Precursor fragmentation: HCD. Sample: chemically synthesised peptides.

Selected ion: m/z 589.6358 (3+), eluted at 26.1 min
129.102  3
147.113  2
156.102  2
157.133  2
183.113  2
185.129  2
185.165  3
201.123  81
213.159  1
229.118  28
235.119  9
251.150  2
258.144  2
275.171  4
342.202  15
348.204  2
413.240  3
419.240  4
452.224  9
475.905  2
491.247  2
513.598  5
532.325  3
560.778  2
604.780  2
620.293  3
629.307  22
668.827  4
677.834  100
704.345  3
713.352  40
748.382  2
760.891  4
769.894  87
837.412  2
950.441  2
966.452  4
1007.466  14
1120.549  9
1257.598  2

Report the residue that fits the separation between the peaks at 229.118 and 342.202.
The gap is 113.084, which matches leucine or isoleucine (L/I), residue mass 113.084.

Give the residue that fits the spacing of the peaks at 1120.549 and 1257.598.
Taking the difference yields 137.049, in agreement with histidine (H), residue mass 137.059.

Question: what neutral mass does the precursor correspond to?
With 1.00728 as the proton mass, (m/z − 1.00728) × 3 = 1765.886 Da.

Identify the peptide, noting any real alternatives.
#1 DILAPHIGSDKESEQK: near certain

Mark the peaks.
677.83 [y12++] | 769.89 [y14++] | 201.12 [a2+] | 713.35 [y13++] | 229.12 [b2+] | 629.31 [y11++] | 342.20 [b3+] | 1007.47 [y9+] | 235.12 [int(PH)] | 1120.55 [y10+] | 513.60 [y14+++] | 760.89 [y14-H2O++] | 668.83 [y12-H2O++] | 275.17 [y2+] | 419.24 [int(LAPH)] | 620.29 [y5+] | 413.24 [b4+] | 704.35 [y13-H2O++] | 129.10 [y1-H2O+] | 560.78 [y10++] | 491.25 [y4+] | 185.13 [int(LA)] | 748.38 [y6+] | 1257.60 [y11+] | 258.14 [y2-NH3+] | 147.11 [y1+] | 348.20 [int(PHI)] | 475.91 [y13+++] | 950.44 [y8+] | 251.15 [int(HI)] | 157.13 [int(LA-CO)]